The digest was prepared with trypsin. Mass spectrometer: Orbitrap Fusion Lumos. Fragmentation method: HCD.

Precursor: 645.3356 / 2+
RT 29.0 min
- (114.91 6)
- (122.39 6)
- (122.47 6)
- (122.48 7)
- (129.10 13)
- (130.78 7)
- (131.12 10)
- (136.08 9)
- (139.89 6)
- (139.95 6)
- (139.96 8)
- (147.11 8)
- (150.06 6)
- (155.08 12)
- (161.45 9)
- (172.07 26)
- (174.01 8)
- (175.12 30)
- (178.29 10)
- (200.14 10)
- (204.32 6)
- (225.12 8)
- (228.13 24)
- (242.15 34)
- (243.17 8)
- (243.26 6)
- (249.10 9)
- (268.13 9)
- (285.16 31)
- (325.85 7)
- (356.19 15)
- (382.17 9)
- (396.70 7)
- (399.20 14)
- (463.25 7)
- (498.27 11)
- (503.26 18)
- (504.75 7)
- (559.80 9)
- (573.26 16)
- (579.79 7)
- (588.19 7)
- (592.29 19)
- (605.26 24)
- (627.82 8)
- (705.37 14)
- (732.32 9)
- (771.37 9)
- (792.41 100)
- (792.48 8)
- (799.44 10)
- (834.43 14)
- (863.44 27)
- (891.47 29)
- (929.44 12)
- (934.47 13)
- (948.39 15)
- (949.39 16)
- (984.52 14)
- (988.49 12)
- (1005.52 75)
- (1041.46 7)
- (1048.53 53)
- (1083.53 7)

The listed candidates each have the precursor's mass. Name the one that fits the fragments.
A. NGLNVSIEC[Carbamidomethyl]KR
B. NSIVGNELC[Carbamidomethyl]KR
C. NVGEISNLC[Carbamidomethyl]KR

Final answer: A, NGLNVSIEC[Carbamidomethyl]KR.

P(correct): 99%
What each peak is:
b2: 172.07
y1: 175.12
int(LN-CO): 200.14
int(LN): 228.13
b3-NH3: 268.13
b3: 285.16
b4-NH3: 382.17
y6²⁺: 396.70
b4: 399.20
y3: 463.25
b5: 498.27
y8²⁺: 503.26
y9²⁺: 559.80
y4: 592.29
y5: 705.37
y6: 792.41
y7: 891.47
y8-NH3: 988.49
y8: 1005.52